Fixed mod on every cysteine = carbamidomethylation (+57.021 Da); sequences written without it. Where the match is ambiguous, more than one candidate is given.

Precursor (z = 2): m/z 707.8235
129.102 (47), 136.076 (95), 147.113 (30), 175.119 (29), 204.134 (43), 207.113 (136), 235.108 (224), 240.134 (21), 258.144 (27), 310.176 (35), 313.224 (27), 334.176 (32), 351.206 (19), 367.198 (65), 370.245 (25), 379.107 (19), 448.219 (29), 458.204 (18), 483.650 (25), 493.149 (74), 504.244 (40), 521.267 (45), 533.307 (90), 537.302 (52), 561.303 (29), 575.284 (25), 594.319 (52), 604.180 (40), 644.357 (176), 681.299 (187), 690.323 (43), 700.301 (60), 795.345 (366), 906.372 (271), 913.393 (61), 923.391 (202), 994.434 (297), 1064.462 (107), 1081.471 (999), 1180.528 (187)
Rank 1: YAVSAQNCW[Dioxidation]VGK - 0.90
PTMs: dioxidation on W9
Molecular formula: C61H91N17O20S
Intensity explained: 79%
Bonds covered: 9 of 11
Explained peaks:
mz,ion
129.102,y1-H2O
136.076,imm(Y)
147.113,y1
204.134,y2
207.113,a2
235.108,b2
240.134,int(AVS-H2O)
258.144,int(AVS)
334.176,b3
379.107,int(CW[Dioxidation])
493.149,int(NCW[Dioxidation])
504.244,y4-NH3
521.267,y4
681.299,y5
795.345,y6
906.372,y7-NH3
923.391,y7
994.434,y8
1064.462,y9-NH3
1081.471,y9
1180.528,y10

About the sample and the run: This sample is of Polytomella sp. SAG 198.80 origin. Recorded for this sample: strain: SAG 198.80; material: cells; medium: HBP medium with butyrate (1 gC/L); time: exponential growth phase. Digest: trypsin. Instrument for these spectra: Q Exactive HF.